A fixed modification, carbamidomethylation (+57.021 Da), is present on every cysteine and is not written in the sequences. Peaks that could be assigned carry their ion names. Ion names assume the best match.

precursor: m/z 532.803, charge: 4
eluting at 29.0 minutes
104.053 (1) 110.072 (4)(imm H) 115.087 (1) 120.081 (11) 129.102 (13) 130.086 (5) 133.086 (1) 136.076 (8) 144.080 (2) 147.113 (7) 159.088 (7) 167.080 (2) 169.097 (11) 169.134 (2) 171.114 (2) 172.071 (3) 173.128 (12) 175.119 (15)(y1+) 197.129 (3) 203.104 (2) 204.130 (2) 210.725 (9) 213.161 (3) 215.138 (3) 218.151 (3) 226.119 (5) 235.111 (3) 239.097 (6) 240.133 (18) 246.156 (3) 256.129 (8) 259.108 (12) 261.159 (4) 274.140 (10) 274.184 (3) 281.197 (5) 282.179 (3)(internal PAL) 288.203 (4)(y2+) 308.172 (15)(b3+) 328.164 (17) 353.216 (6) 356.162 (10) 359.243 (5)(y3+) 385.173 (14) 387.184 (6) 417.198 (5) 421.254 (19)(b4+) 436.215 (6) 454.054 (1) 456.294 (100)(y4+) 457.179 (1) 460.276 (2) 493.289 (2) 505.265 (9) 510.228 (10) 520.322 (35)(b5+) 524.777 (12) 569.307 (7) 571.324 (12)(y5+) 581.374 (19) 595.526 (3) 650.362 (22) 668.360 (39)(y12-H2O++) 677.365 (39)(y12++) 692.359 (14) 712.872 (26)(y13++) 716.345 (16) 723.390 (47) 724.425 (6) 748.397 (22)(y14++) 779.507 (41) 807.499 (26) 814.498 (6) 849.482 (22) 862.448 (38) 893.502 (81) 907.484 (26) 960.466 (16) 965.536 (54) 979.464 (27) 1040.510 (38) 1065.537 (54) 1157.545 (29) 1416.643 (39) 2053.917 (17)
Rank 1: AHVIVIAATNRPNSIDPALR
Probability correct: 0.98
Also possible: none in contention
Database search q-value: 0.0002; Source protein: Uncharacterized protein (CHLRE_06g269950v5, A8HW56); Residues whose order the peaks leave open: A1-V3, T9-I15

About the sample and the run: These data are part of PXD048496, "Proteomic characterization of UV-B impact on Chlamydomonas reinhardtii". Organism of origin: Chlamydomonas reinhardtii. Sample details: material: cells, membrane-enriched pellet; treatment: UV-B; time: 16 h; medium: High Salt Medium. The peptides result from digestion with trypsin. MS/MS acquired on Q Exactive HF.